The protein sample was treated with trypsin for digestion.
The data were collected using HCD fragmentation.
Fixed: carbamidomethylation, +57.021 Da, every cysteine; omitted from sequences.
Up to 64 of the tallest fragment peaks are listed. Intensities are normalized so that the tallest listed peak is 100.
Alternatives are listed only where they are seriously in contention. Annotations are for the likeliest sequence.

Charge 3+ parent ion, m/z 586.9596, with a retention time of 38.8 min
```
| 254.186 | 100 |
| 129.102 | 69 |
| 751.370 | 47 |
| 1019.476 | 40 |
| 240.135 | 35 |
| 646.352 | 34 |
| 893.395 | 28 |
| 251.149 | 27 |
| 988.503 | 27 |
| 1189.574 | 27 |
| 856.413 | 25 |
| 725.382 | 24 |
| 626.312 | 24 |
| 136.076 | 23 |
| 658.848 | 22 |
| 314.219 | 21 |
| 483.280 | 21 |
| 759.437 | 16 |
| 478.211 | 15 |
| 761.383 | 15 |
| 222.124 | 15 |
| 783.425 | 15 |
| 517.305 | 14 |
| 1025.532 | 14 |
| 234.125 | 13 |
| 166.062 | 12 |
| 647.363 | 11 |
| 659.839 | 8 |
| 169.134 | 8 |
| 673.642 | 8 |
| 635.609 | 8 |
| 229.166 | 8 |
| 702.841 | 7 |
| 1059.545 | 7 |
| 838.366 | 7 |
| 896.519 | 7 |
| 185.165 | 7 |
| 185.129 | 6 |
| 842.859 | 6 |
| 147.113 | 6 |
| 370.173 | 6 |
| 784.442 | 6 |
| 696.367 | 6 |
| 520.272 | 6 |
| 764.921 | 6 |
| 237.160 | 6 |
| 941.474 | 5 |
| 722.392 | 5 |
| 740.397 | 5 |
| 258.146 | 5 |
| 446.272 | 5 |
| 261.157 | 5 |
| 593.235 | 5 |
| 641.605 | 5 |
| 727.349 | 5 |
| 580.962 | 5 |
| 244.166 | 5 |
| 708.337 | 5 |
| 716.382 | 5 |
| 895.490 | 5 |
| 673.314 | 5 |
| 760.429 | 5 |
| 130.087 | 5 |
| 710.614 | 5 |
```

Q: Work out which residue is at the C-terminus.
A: K, lysine.

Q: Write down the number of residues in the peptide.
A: It has 14 residues.

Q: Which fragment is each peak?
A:
m/z 147.11: y_1
m/z 626.31: y_4
m/z 725.38: y_5
m/z 856.41: y_6
m/z 1019.48: y_7
m/z 1189.57: y_9
m/z 702.84: y_11²⁺
m/z 751.37: y_12²⁺
m/z 258.15: b_2
m/z 740.40: b_7
m/z 129.10: y_1-H2O
m/z 130.09: y_1-NH3
m/z 708.34: y_5-NH3
m/z 240.14: b_2-H2O
m/z 722.39: b_7-H2O
m/z 580.96: parent-H2O³⁺
m/z 370.17: int PSQG
m/z 136.08: immonium Y

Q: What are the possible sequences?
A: EKPSQGIYMVYCRK (prob. 0.99)

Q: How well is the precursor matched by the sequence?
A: Error in ppm: -1.3 (calculated m/z 586.9604).

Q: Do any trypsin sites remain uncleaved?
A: The peptide has 1, after R13.